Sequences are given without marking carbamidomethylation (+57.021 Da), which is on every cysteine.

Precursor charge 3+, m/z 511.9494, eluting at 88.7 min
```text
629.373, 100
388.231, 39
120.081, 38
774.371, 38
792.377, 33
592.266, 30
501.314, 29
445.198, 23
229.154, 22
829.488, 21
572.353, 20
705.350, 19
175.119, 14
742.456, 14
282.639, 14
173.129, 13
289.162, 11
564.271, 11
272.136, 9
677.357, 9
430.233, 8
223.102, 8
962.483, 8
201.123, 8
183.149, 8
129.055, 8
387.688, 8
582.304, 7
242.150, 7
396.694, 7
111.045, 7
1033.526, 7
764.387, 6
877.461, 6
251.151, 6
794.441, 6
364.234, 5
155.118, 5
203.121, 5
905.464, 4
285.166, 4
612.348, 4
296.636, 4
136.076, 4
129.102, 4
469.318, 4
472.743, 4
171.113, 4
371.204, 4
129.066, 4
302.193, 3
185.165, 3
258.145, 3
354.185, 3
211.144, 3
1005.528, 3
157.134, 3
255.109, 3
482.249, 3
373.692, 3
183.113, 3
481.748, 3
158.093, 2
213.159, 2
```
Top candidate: RQCFLSLGALVNR, probability 99%
PTMs: only the fixed ones; Elemental formula: C66H112N22O18S; Precursor mass error: +1.2 ppm; Share of listed intensity explained: 81%; Bonds covered: 11 of 12; From protein: Vitellogenin (NEMVEDRAFT_v1g205229, A7S177); Measured neutral mass: 1532.826 Da; Stretches of unproven order: R1-Q2
Labelled peaks: imm(F) (120.081), int(GA) (129.066), y1-NH3 (158.093), int(LG) (171.113), int(LS-CO) (173.129), y1 (175.119), int(LS-H2O) (183.113), int(LV-CO) (185.165), int(LS) (201.123), int(LV) (213.159), b3 2+ (223.102), int(LGA) (242.150), int(SLG) (258.145), y2-NH3 (272.136), b2 (285.166), y2 (289.162), b4 2+ (296.636), y3-NH3 (371.204), b6-H2O 2+ (387.688), y3 (388.231), b6 2+ (396.694), b3 (445.198), b8-H2O 2+ (472.743), b8 2+ (481.748), b8 2+ 13C (482.249), y4 (501.314), a4 (564.271), y5 (572.353), b4 (592.266), y6-NH3 (612.348), y6 (629.373), a5 (677.357), b5 (705.350), y7 (742.456), a6 (764.387), b6-H2O (774.371), b6 (792.377), y8 (829.488), b7 (905.464), b8 (962.483), a9 (1005.528), b9 (1033.526)

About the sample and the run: organism=Nematostella vectensis. Protease for the digest: trypsin. Spectra from Q Exactive, fragmentation method HCD.